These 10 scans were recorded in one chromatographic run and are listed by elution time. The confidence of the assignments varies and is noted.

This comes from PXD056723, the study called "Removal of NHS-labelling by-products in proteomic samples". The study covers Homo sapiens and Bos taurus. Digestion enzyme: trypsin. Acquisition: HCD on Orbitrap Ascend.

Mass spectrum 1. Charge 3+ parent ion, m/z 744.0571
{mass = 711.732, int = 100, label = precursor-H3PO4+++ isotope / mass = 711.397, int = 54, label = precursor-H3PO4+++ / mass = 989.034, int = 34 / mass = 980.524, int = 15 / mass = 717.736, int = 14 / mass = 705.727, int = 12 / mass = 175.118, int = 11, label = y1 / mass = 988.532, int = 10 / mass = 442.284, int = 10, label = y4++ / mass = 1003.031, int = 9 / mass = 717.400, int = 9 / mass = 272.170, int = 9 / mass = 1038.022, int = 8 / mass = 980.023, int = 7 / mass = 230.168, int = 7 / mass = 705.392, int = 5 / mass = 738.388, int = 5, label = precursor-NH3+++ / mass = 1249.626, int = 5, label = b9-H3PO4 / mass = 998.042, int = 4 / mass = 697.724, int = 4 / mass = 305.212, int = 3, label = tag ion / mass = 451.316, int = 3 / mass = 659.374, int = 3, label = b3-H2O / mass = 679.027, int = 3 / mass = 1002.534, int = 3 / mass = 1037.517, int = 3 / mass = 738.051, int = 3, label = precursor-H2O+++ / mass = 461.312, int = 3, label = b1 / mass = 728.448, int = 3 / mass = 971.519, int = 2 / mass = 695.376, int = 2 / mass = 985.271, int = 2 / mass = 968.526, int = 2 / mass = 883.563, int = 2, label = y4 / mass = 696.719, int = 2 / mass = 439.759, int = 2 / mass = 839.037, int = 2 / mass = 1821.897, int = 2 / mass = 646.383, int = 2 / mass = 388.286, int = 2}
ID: [TMTpro]-RESLSTS[Phospho]SDLYK[TMTpro]R (20%); alternatively [TMTpro]-RESLS[Phospho]TSSDLYK[TMTpro]R (20%); alternatively [TMTpro]-RES[Phospho]LSTSSDLYK[TMTpro]R (20%); alternatively [TMTpro]-RESLSTSS[Phospho]DLYK[TMTpro]R (20%); alternatively anything else (20%)
The site of the modification is ambiguous.

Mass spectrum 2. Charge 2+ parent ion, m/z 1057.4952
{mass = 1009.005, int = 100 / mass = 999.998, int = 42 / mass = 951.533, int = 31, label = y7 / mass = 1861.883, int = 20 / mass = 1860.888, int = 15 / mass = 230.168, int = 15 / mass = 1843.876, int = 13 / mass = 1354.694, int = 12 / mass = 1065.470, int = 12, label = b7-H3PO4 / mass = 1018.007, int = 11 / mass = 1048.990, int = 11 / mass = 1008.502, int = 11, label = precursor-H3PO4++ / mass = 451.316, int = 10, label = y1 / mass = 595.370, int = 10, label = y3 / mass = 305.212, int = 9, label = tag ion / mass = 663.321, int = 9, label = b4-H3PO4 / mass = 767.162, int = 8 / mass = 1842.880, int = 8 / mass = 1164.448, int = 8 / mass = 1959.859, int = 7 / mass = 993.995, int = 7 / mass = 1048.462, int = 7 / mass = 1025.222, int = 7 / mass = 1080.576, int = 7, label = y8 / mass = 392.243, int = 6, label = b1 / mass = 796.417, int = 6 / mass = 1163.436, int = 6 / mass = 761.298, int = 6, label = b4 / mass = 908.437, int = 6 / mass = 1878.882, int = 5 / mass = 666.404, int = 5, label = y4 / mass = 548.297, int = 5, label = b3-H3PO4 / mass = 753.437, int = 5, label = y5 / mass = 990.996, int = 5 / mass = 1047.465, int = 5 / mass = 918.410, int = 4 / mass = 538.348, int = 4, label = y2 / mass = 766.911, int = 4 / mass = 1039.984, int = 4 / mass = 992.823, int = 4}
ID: [TMTpro]-SSS[Phospho]DSWEPTSAGSK[TMTpro] (55%); alternatively [TMTpro]-SS[Phospho]SDSWEPTSAGSK[TMTpro] (40%)
The site of the modification is ambiguous.

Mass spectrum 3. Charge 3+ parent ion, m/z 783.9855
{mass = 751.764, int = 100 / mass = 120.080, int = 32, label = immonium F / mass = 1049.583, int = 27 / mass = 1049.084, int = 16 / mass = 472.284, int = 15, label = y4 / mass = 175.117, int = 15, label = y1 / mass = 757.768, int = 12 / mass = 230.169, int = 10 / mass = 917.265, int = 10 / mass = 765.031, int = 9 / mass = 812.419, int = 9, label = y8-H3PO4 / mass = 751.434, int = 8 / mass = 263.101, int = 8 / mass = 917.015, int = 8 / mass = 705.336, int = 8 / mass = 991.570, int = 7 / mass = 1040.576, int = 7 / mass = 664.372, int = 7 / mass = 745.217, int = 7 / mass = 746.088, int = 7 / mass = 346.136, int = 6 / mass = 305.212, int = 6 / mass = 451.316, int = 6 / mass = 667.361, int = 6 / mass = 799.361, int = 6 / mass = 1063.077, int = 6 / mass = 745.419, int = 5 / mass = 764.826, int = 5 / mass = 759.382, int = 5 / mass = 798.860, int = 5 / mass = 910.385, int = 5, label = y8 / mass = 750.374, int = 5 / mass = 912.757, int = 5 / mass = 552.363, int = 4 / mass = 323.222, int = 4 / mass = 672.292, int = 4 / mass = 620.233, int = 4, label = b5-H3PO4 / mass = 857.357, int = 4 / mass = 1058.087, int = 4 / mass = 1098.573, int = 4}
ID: [Acetyl]-MFDTT[Phospho]PHSGRSTPSSS[Phospho]PSLR (15%); alternatively [Acetyl]-MFDTTPHSGRST[Phospho]PSSS[Phospho]PSLR (10%); alternatively [Acetyl]-MFDTTPHSGRS[Phospho]TPSSS[Phospho]PSLR (5%); alternatively anything else (70%)
The site of the modification is ambiguous.

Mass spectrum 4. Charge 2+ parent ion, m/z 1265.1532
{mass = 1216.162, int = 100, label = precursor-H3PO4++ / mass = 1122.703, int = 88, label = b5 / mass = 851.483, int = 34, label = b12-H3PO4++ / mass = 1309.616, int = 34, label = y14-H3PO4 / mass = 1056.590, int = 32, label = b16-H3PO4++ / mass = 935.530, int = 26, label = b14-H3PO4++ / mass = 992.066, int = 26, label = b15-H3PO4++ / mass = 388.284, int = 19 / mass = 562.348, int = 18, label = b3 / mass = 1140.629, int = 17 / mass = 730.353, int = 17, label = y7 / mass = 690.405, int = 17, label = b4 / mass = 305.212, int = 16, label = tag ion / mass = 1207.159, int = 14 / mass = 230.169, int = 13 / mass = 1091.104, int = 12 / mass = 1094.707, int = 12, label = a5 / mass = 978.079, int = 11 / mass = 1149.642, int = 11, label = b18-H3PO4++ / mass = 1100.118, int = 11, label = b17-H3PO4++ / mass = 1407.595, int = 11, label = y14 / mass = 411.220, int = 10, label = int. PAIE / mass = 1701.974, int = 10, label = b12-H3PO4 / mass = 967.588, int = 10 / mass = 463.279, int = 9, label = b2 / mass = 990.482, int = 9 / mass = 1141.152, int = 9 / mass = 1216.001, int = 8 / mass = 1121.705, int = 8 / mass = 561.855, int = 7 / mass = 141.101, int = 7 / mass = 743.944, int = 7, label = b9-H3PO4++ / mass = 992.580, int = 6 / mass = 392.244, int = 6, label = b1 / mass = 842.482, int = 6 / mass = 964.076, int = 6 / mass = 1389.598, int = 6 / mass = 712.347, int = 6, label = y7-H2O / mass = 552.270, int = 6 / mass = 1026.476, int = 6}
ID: [TMTpro]-SAVQK[TMTpro]PPS[Phospho]TGSAPAIESVD (55%); alternatively [TMTpro]-SAVQK[TMTpro]PPST[Phospho]GSAPAIESVD (20%); alternatively [TMTpro]-SAVQK[TMTpro]PPSTGS[Phospho]APAIESVD (20%)
The site of the modification is ambiguous.

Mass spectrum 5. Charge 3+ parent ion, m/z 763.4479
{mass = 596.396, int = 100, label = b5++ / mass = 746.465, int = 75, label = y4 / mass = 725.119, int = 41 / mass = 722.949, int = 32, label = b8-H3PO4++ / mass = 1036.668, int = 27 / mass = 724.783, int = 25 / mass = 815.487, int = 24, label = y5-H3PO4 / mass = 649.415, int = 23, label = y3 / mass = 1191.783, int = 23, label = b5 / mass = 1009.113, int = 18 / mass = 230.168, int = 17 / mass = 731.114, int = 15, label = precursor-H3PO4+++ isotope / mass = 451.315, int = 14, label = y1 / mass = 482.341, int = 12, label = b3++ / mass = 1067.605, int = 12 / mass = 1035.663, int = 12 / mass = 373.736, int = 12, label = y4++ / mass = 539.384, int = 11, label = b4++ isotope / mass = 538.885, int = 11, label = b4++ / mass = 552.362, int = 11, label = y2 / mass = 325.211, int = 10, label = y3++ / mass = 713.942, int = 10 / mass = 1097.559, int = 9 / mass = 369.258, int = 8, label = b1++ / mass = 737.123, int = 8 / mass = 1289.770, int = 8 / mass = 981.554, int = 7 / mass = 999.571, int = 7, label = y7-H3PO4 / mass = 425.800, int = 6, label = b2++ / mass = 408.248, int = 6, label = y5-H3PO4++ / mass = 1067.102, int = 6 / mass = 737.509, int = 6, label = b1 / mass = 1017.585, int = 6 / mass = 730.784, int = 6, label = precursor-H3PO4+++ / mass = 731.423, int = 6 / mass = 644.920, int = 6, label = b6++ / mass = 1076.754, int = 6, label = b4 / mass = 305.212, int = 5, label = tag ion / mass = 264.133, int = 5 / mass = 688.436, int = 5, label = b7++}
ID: [TMTpro]-K[TMTpro]LLLDPSS[Phospho]PPTK[TMTpro] (99%)
PTMs: a TMTpro tag on the N-terminus, a TMTpro tag on K1, phosphorylation on S8 and a TMTpro tag on K12 | Mass error: -6.8 ppm | Residues whose order the peaks leave open: none

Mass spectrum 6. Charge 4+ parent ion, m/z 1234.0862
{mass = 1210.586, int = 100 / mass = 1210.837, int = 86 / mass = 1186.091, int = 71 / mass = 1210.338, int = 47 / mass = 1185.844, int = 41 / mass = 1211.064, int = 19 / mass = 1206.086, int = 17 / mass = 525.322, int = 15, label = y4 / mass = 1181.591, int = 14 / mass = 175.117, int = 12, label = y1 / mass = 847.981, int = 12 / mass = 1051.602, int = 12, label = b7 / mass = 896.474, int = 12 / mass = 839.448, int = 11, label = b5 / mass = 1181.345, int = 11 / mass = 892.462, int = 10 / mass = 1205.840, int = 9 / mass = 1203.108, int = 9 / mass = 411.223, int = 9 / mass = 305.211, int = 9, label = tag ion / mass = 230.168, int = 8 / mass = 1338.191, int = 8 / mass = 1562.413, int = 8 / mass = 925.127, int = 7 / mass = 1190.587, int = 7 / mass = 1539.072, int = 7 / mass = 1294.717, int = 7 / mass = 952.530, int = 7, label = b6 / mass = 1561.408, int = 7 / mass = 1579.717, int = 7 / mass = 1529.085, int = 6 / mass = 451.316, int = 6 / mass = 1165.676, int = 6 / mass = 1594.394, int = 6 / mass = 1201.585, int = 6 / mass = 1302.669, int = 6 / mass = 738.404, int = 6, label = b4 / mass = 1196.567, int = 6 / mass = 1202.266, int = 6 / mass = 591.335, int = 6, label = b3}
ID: [TMTpro]-ASQFTIVLEDEGSQGTDAPT[Phospho]PGNAENEPPEK[TMTpro]ETLS[Phospho]PPRR (20%); alternatively [TMTpro]-ASQFTIVLEDEGS[Phospho]QGTDAPTPGNAENEPPEK[TMTpro]ETLS[Phospho]PPRR (15%); alternatively [TMTpro]-ASQFTIVLEDEGSQGT[Phospho]DAPTPGNAENEPPEK[TMTpro]ETLS[Phospho]PPRR (5%); alternatively [TMTpro]-ASQFTIVLEDEGSQGTDAPTPGNAENEPPEK[TMTpro]ET[Phospho]LS[Phospho]PPRR (5%); alternatively anything else (55%)
The site of the modification is ambiguous.

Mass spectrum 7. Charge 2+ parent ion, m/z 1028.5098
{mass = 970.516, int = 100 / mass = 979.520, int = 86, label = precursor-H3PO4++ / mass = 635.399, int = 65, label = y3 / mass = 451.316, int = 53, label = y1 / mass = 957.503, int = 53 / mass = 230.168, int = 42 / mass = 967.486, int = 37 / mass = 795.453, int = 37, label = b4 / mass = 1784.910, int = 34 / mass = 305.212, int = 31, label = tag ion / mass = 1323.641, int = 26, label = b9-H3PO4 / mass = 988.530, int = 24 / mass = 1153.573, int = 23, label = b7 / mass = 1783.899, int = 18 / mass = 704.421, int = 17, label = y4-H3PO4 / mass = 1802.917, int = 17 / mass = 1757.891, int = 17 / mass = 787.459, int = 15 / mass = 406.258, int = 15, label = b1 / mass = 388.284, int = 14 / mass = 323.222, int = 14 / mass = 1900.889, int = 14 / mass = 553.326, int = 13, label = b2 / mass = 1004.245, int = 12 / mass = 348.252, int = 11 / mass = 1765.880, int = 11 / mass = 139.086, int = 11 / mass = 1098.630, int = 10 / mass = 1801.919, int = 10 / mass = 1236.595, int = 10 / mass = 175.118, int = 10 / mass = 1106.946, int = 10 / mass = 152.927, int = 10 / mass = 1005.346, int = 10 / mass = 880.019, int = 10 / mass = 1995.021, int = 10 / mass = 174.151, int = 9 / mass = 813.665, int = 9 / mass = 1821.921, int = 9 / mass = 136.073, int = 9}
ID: [TMTpro]-TFLEGDWTS[Phospho]PSK[TMTpro] (98%)
PTMs: a TMTpro tag on the N-terminus, phosphorylation on S9 and a TMTpro tag on K12 | Mass error: -7.8 ppm | Residues whose order the peaks leave open: L3-E4, G5-W7, T8-S9, P10-S11

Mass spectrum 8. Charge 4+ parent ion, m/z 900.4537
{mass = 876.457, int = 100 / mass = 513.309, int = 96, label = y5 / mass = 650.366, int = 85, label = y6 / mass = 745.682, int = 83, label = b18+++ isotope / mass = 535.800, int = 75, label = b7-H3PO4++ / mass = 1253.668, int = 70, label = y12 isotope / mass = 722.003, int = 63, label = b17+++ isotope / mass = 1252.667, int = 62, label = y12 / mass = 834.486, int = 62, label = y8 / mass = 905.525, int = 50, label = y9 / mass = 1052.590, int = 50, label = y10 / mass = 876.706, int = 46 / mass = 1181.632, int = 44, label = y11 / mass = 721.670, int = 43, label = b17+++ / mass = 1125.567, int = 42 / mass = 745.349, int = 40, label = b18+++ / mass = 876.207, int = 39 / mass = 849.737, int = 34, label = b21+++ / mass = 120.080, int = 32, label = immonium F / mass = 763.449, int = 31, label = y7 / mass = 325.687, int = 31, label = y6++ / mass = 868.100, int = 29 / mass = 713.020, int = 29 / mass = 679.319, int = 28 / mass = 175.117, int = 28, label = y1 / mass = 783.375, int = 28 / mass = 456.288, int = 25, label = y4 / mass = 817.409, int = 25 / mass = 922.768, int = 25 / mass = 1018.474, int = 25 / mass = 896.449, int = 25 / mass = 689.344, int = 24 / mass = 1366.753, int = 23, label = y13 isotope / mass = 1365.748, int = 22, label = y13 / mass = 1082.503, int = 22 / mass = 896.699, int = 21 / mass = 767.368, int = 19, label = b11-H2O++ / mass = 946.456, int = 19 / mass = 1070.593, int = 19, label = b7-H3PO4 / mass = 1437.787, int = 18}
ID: [TMTpro]-RPAERSS[Phospho]PGQTPEEGAQALAEFAALHGPALR (80%); alternatively [TMTpro]-RPAERS[Phospho]SPGQTPEEGAQALAEFAALHGPALR (10%)
The site of the modification is ambiguous.

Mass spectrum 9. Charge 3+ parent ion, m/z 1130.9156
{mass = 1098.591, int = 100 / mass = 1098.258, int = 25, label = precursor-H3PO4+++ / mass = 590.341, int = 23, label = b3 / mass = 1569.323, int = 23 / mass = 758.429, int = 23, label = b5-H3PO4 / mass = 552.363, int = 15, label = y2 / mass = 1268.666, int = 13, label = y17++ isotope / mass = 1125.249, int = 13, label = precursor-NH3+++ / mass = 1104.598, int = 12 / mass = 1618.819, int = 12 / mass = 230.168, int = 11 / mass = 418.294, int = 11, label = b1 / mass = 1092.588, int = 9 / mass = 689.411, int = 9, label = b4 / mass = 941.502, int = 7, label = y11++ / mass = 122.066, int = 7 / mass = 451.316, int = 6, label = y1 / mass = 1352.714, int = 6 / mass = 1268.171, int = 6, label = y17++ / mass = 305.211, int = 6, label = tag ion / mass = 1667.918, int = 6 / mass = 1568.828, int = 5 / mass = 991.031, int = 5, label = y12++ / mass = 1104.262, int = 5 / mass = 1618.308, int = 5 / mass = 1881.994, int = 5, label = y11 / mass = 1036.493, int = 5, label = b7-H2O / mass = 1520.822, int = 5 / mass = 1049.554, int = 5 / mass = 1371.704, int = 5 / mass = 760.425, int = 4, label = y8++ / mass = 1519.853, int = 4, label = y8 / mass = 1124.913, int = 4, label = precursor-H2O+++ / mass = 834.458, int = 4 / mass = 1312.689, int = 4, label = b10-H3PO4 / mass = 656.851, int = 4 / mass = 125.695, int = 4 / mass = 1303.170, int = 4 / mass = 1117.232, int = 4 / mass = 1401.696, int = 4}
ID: [TMTpro]-LGDVS[Phospho]PTQIDVSQFGSFK[TMTpro]EDTK[TMTpro] (90%)
PTMs: a TMTpro tag on the N-terminus, phosphorylation on S5, a TMTpro tag on K18 and a TMTpro tag on K22 | Mass error: -9.7 ppm | Residues whose order the peaks leave open: G2-D3, P6-D10, S12-F14, G15-D20

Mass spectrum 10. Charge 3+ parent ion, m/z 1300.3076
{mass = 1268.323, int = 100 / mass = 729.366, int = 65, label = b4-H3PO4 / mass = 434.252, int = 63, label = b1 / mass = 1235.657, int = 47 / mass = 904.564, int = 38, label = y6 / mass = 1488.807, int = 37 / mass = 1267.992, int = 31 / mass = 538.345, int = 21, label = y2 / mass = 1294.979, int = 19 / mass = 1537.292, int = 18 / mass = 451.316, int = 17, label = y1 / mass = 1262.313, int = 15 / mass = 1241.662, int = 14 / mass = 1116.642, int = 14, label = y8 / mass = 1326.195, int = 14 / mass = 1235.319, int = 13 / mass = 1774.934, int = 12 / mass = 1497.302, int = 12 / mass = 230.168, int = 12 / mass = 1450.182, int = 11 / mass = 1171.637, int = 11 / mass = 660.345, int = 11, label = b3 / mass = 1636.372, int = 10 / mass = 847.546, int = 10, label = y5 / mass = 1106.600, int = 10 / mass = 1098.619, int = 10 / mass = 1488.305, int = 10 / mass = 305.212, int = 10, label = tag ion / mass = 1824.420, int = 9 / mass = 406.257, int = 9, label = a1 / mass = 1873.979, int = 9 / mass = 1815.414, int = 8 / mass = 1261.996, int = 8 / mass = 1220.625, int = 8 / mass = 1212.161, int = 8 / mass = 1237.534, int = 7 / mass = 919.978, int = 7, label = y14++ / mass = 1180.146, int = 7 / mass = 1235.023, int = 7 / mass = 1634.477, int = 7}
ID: [TMTpro]-EPES[Phospho]PPASAPIPLFGADTIGQRS[Phospho]PDGPVLSK[TMTpro] (75%); alternatively [TMTpro]-EPES[Phospho]PPAS[Phospho]APIPLFGADTIGQRSPDGPVLSK[TMTpro] (5%); alternatively anything else (20%)
The site of the modification is ambiguous.